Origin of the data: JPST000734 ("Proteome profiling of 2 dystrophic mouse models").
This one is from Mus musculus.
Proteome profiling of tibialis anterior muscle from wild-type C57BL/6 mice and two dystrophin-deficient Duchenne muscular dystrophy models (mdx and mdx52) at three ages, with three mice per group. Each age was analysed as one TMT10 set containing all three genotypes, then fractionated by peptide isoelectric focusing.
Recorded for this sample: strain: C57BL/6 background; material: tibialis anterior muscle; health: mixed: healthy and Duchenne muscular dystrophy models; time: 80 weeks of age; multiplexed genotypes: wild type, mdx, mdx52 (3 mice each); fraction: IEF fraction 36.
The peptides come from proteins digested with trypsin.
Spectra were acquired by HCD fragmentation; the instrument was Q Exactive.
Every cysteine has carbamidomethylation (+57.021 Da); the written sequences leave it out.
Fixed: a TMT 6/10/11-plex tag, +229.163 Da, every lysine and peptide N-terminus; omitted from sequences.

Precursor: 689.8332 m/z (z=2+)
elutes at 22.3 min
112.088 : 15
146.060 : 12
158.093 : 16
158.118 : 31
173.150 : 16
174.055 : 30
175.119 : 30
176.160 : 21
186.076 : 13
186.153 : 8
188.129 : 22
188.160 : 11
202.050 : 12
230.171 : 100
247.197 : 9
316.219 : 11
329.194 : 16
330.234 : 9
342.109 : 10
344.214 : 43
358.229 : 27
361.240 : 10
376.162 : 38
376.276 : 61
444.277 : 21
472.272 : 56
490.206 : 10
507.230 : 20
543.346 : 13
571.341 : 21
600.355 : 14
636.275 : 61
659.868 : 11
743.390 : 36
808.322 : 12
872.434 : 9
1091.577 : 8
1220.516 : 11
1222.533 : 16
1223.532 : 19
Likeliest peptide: NQVGDENW[Dioxidation]R
Probability: 0.90
Modifications: dioxidation on W8
Elemental formula: C54[13C]4H88N17[15N]O21
Monoisotopic mass: 1377.6476 Da
Matched intensity: 56%
Organism: Mus musculus
Residues the ladder does not order: G4-D5, N7-W8
Annotation: tag ion (230.171), y4 (636.275), b2 (472.272), b1 (344.214), y2-NH3 (376.162), b5 (743.390), y1 (175.119), a2 (444.277), b3 (571.341), y3 (507.230), y1-NH3 (158.093), imm R-NH3 (112.088), a3 (543.346), y6 (808.322), a1 (316.219), y3-NH3 (490.206), b6 (872.434)